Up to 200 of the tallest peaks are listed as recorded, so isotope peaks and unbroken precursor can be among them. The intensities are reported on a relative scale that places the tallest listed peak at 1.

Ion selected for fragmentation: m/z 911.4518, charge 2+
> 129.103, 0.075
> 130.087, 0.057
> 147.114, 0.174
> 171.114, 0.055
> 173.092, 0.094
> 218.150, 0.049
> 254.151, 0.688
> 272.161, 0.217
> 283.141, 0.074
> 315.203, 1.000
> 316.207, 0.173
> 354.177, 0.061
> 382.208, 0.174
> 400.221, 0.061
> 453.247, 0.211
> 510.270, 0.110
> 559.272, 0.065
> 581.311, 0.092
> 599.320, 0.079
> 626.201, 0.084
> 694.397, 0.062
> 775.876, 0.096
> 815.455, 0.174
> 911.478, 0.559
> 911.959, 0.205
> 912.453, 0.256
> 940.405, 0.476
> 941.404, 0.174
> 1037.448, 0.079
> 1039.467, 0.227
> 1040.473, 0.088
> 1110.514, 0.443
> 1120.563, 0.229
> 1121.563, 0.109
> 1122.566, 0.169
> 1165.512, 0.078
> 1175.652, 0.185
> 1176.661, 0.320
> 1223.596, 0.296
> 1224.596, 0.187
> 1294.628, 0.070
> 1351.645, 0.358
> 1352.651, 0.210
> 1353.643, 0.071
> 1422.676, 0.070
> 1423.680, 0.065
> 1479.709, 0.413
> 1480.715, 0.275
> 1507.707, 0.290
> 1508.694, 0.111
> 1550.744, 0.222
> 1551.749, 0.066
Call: ATVAGAGALAVHEDEDPAK 99%
Error: -0.8 ppm; Matched intensity: 74%; Bond coverage: 14 of 18; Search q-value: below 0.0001; Protein's organism: Paracoccus denitrificans; Observed mass: 1820.889 Da
Identified fragments: 315.20 y3, 254.15 b3-H2O, 940.41 y8, 1110.51 y10, 1479.71 y15, 1351.65 y13, 1223.60 y11, 1507.71 b16, 1480.72 y15 iso1, 1039.47 y9, 1550.74 y16, 272.16 b3, 453.25 b6-H2O, 1352.65 y13 iso1, 1224.60 y11 iso1, 147.11 y1, 382.21 b5-H2O, 941.40 y8 iso1, 316.21 y3 iso1, 510.27 b7-H2O, 775.88 y16++, 173.09 b2, 581.31 b8-H2O, 1040.47 y9 iso1, 599.32 b8, 129.10 y1-H2O, 1353.64 y13 iso2, 1294.63 y12, 1422.68 y14, 1551.75 y16 iso1, 559.27 y5, 1423.68 y14 iso1, 694.40 b9-H2O, 400.22 b5, 130.09 y1-NH3, 171.11 VA internal, 218.15 y2

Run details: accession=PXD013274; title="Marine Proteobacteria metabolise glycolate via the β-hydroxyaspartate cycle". Organism(s): Paracoccus denitrificans PD1222. The study asks how marine Proteobacteria assimilate glyoxylate derived from glycolate, and proposes the β-hydroxyaspartate cycle. The proteome of Paracoccus denitrificans grown on glycolate was compared with growth on succinate, with four replicate cultures per carbon source. Sample conditions: strain: PD1222; material: cells; time: mid-exponential phase; extract: SDS lysate, tryptic peptides (SP3). The protein sample was treated with trypsin for digestion. Spectrometer: Q Exactive.